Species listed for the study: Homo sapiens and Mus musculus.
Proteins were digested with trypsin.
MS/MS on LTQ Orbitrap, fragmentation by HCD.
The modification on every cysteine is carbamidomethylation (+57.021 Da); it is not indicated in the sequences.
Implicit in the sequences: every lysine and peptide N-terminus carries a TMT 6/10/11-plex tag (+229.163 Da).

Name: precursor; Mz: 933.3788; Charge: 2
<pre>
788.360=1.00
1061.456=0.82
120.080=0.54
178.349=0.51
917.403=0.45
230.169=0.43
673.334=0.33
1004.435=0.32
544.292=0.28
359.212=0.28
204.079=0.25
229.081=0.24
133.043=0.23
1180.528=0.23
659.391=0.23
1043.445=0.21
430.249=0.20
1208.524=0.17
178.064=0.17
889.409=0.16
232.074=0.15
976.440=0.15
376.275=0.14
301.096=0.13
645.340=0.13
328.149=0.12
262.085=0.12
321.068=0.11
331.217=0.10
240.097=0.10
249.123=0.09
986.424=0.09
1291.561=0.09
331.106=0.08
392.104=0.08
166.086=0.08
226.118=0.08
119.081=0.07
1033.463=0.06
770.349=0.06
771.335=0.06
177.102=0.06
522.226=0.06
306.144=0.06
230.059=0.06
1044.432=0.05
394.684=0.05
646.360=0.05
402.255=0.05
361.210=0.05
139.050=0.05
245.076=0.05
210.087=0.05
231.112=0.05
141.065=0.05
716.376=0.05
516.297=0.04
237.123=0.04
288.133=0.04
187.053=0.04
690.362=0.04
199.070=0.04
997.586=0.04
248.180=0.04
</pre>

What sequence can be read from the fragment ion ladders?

The precursor, m/z 933.3788 with charge state 2+, has neutral mass 1864.743 Da.

Stepping through the b ions from the N-terminus, beginning from a proton (1.007):
b1 359.212: +358.205 = E with the terminal +229.16
b2 430.249: +71.037 = A
b3 544.292: +114.043 = N
b4 673.334: +129.042 = E
b5 788.360: +115.026 = D
b6 917.403: +129.043 = E
b7 1004.435: +87.032 = S
b8 1061.456: +57.021 = G
b9 1208.524: +147.068 = F
Last b ion to whole peptide (MH+, less water): 639.22 = unidentified residues

So far the sequence reads EANEDESGF[639.22], with masses in place of the unread parts.

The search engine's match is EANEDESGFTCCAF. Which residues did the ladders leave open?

639.22: TC[Carbamidomethyl]C[Carbamidomethyl]AF, 639.215 by calculation
Peptide mass: 1864.745 Da (calculated).

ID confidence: 0.99
What each peak is:
b5	788.360
b8	1061.456
imm(F)	120.080
b6	917.403
intact tag	230.169
b4	673.334
b7	1004.435
b3	544.292
b1	359.212
int(CA-CO)	204.079
imm(C(cam))	133.043
a9	1180.528
b8-H2O	1043.445
b2	430.249
b9	1208.524
a6	889.409
int(CA)	232.074
a7	976.440
a4	645.340
int(TC)	262.085
int(CC)	321.068
a1	331.217
int(FT)	249.123
b7-H2O	986.424
b10-H2O	1291.561
int(CCA)	392.104
y1	166.086
a8	1033.463
b5-H2O	770.349
b5-NH3	771.335
int(GFT)	306.144
b8-NH3	1044.432
a2	402.255
int(ED)	245.076
int(FT-H2O)	231.112
a3	516.297
y2	237.123
int(GFT-H2O)	288.133